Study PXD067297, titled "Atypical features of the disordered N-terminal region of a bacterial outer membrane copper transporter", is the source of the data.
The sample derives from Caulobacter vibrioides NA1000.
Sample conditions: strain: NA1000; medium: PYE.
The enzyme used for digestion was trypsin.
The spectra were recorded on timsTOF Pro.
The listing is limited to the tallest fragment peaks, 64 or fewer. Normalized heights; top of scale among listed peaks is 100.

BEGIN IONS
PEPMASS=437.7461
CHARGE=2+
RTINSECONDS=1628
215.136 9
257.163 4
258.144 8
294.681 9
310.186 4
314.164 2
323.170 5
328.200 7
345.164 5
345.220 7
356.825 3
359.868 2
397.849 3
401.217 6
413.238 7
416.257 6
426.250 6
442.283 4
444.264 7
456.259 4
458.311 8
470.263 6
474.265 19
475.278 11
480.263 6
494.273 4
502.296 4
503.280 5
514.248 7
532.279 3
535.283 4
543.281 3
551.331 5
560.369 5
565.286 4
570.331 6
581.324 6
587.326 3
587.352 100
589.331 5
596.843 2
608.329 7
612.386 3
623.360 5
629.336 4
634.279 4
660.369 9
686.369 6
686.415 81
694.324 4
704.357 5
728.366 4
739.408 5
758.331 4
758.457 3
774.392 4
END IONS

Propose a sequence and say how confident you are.
GMVIEAVR
Confidence in the match: very likely

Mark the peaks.
257.163 = y(2)-17, 328.200 = y(3)-17, 345.220 = y(3), 401.217 = b(4), 413.238 = int(VIEA), 456.259 = y(4)-18, 474.265 = y(4), 570.331 = y(5)-17, 587.352 = y(5), 686.415 = y(6)

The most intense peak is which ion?
Assignment for m/z 587.352: y(5), i.e. the last 5 residues (IEAVR), charge 1+.

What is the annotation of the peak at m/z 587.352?
The annotation at m/z 587.352 is y(5), which stands for the last 5 residues (IEAVR), charge 1+.

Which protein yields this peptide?
Cyclic pyranopterin monophosphate synthase (moaC, B8GWX1), residues 134 to 141.

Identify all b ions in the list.
b4.